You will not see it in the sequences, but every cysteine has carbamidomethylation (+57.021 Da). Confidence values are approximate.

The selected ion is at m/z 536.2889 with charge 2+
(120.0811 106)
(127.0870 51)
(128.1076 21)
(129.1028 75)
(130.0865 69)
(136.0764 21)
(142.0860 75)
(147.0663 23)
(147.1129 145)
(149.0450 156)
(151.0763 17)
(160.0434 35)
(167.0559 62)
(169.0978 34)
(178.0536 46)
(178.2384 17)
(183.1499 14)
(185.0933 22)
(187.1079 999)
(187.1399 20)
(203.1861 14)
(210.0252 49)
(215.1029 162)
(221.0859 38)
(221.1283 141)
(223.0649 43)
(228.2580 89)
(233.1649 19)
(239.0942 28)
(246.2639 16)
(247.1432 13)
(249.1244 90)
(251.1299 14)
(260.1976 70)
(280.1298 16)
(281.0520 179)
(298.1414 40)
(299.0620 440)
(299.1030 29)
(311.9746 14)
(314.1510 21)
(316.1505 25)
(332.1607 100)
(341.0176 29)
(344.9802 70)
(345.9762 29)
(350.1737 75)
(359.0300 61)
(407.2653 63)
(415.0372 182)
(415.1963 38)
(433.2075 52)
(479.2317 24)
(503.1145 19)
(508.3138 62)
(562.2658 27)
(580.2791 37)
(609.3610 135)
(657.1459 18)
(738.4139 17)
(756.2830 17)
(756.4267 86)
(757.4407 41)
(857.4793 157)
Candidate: DVTFTTFIK, near certain, 99%
Modifications: none
Precursor error: -1.5 ppm
Backbone bonds with an ion: 7 of 8
Neutral mass: 1070.563 Da
Fragment ions: 187.1079 -> a2, 215.1029 -> b2, 857.4793 -> y7, 147.1129 -> y1, 221.1283 -> int(TF-CO), 609.3610 -> y5, 120.0811 -> Imm-F, 332.1607 -> int(TFT-H2O), 249.1244 -> int(TF), 756.4267 -> y6, 129.1028 -> y1-H2O, 350.1737 -> int(TFT), 260.1976 -> y2, 130.0865 -> y1-NH3, 407.2653 -> y3, 508.3138 -> y4, 298.1414 -> b3-H2O, 316.1505 -> b3, 738.4139 -> y6-H2O

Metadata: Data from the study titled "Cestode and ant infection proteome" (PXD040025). The sample is from Temnothorax nylanderi. Haemolymph in ammonium bicarbonate, reduced (DTT), alkylated (iodoacetamide), LysC/trypsin digested, C18 StageTip; nanoLC 50 cm C18, 90 min gradient, Orbitrap Exploris 480 Top20 DDA with HCD. Proteolytic enzyme: trypsin. Dissociation method: HCD.